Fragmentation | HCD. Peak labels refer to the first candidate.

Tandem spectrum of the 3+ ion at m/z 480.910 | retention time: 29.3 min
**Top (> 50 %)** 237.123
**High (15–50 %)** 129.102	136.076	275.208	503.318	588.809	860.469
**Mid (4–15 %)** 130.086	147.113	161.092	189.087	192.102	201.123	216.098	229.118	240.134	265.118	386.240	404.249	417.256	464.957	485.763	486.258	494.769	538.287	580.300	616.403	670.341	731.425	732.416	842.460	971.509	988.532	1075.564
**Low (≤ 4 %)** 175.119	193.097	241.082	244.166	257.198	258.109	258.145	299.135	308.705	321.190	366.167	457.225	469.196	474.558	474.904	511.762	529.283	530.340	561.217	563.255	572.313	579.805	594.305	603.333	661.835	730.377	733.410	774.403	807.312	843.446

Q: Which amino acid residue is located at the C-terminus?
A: K, lysine.

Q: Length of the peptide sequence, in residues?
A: Its length is 12 residues.

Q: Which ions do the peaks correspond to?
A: 147.113 (y1 +K), 275.208 (y2 +K), 404.249 (y3 +E), 503.318 (y4 +V), 616.403 (y5 +L), 308.705 (y5++), 731.425 (y6 +D), 860.469 (y7 +E), 988.532 (y8 +Q), 494.769 (y8++), 1075.564 (y9 +S), 538.287 (y9++), 588.809 (y10++ +T), 670.341 (y11++ +Y), 265.118 (b2 +TY), 366.167 (b3 +T), 129.102 (y1-H2O), 130.086 (y1-NH3), 257.198 (y2-H2O), 386.240 (y3-H2O), 842.460 (y7-H2O), 843.446 (y7-NH3), 971.509 (y8-NH3), 485.763 (y8-H2O++), 486.258 (y8-NH3++), 529.283 (y9-H2O++), 579.805 (y10-H2O++), 580.300 (y10-NH3++), 807.312 (b7-H2O), 237.123 (a2), 474.904 (p-H2O+++), 161.092 (TS-CO internal), 189.087 (TS internal), 201.123 (DL-CO internal), 216.098 (SQ internal), 229.118 (DL internal), 240.134 (EK-H2O internal), 258.109 (QE internal), 258.145 (EK internal), 136.076 (immonium Y)

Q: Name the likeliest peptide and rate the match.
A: TYTSQEDLVEKK, 0.99